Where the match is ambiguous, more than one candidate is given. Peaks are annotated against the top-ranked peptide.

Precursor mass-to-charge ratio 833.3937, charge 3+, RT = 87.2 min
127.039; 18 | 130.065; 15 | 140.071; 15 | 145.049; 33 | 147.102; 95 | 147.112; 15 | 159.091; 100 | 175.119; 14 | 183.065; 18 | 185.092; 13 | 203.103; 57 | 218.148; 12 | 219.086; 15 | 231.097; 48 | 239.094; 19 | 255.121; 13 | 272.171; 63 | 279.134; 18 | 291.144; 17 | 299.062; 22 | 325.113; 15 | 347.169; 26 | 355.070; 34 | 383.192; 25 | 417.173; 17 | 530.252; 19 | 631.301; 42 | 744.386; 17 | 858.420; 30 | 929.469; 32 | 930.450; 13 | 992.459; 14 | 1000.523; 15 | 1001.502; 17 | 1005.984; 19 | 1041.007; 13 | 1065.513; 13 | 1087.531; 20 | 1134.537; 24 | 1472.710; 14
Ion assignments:
- 159.091: imm. W
- 175.119: y1
- 203.103: a2
- 231.097: b2
- 272.171: y2
- 417.173: b3
- 530.252: y4
- 631.301: y5
- 744.386: y6
- 858.420: y7
- 929.469: y8
- 1000.523: y9
- 1005.984: y21^2
- 1087.531: y10
- 1134.537: y23^2
- 1472.710: y15
Candidate: TEWATN(deam)AGGHGAGSLSAANLTEEPR (fair); or TEWATNAGGHGAGSLSAANLTEEPR isolated at M+1 (speculative)
The extra dalton could be deamidation or an isotope peak.
From protein: Uncharacterized protein (CHLRE_02g091900v5, A0A2K3E1D8) | Residues: 260-284 | Protein's organism: Chlamydomonas reinhardtii | Observed mass: 2497.159 Da

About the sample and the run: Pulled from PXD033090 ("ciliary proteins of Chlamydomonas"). The sample was obtained from Chlamydomonas reinhardtii. Experimental condition: strain: 21gr (CC-1690, mt+); genotype: wild type; material: cilia. Digestion enzyme: trypsin. Precursors were fragmented using HCD; instrument: Q Exactive HF.